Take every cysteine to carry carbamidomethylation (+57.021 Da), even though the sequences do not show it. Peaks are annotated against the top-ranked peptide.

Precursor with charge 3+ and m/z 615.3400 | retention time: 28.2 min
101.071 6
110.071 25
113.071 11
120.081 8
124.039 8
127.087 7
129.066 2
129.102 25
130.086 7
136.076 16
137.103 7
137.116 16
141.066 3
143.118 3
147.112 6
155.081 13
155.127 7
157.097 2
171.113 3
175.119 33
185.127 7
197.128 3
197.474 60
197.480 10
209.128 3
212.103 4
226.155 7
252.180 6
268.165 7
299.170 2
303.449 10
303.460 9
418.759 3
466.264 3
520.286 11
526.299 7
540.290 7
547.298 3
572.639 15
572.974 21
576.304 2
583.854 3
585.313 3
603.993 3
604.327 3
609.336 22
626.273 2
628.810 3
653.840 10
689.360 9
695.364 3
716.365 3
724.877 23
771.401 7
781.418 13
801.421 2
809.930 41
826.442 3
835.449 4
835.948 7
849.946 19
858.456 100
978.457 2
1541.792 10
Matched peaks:
imm Q: 101.071
imm H: 110.071
imm F: 120.081
internal PG-CO: 127.087
internal GL-CO: 143.118
internal PG: 155.081
internal GL: 171.113
y1+: 175.119
internal LA: 185.127
b2-NH3+: 209.128
b2+: 226.155
internal PGL: 268.165
y14+++: 540.290
internal PGLAAH: 547.298
y15+++: 572.639
y15+++ isotope: 572.974
y9-H2O++: 576.304
y9++: 585.313
precursor-H2O+++: 609.336
y10++: 653.840
y11++: 689.360
y12-NH3++: 716.365
y12++: 724.877
y13++: 781.418
y14-NH3++: 801.421
y14++: 809.930
b15-H2O++: 826.442
b15++: 835.449
y15-NH3++: 849.946
y15++: 858.456
Candidate: KPGLAAHIQTHRFPDR, almost certain, 99%
Chemical formula: C82H130N28O21 | Monoisotopic mass: 1842.9965 Da | Error: +0.9 ppm | Intensity explained: 60% | Backbone bonds with an ion: 8 of 15 | Protein's organism: Homo sapiens | Precursor neutral mass: 1842.998 Da | Residues whose order the peaks leave open: I8-D15

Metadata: The sample was taken from Homo sapiens. The sample: strain: HEK293; material: cells; method: SILAC labelling; fraction: 03. Proteolysis was carried out with trypsin. For these spectra the fragmentation method was HCD.